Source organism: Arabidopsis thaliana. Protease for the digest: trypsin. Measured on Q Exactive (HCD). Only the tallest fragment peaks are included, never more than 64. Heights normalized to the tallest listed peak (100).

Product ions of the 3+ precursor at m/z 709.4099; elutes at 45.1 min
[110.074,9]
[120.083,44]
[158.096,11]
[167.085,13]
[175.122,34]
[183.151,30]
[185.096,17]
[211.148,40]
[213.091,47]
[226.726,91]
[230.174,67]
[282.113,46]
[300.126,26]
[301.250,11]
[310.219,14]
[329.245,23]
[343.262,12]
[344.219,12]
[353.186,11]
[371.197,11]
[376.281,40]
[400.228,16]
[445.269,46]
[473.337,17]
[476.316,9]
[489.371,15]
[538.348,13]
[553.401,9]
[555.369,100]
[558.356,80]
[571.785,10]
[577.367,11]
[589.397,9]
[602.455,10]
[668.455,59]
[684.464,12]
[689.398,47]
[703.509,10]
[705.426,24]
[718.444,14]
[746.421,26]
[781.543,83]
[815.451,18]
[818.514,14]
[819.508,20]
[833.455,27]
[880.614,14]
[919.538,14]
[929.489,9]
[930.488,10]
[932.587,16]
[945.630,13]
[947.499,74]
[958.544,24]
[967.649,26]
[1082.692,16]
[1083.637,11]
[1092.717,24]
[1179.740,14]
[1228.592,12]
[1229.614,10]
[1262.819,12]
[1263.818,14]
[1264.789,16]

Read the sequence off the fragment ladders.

The uncharged mass of the precursor at m/z 709.4099 (3+) is 2125.208 Da.

y ions: C-terminus first, starting mass water plus a proton (19.018):
y1 175.122: +156.104 = R
y ion 555.369: +380.247 = an unassigned stretch
y ion 668.455: +113.086 = L/I
y ion 781.543: +113.088 = L/I
y ion 880.614: +99.071 = V
y ion 967.649: +87.035 = S
y ion 1179.740: +212.091 = a mass that would fit D + P
MH+ minus the last y ion: 946.48 = an unassigned stretch

Start at 1.007 (a proton) and follow the b series from the N-terminus:
b1 344.219: +343.212 = N with the terminal +229.16
b2 445.269: +101.050 = T
b3 558.356: +113.087 = L/I
b4 689.398: +131.042 = M
b5 746.421: +57.023 = G
b6 833.455: +87.034 = S
b7 947.499: +114.044 = N

Reading, N- to C-terminus: (tmt)-NTLMGSN{212.091}SVLL{380.247}R (unresolved stretches are given as masses). Any L could be I.

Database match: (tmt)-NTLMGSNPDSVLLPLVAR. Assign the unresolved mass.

The gap of 212.091 is PD, calculated 212.080.
The gap of 380.247 is PLVA, calculated 380.242.
Total: 2125.177 Da calculated, 2125.208 Da from the precursor.

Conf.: confident, 99%
What each peak is: 158.096 is y1-17 | 175.122 is y1 | 183.151 is LP-28 internal | 185.096 is PD-28 internal | 211.148 is LP internal | 213.091 is PD internal | 230.174 is tag ion | 282.113 is PDS-18 internal | 300.126 is PDS internal | 310.219 is PLV internal | 344.219 is b1 | 445.269 is b2 | 538.348 is y5-17 | 555.369 is y5 | 558.356 is b3 | 668.455 is y6 | 689.398 is b4 | 746.421 is b5 | 781.543 is y7 | 815.451 is b6-18 | 833.455 is b6 | 880.614 is y8 | 929.489 is b7-18 | 930.488 is b7-18 13C | 947.499 is b7 | 967.649 is y9 | 1179.740 is y11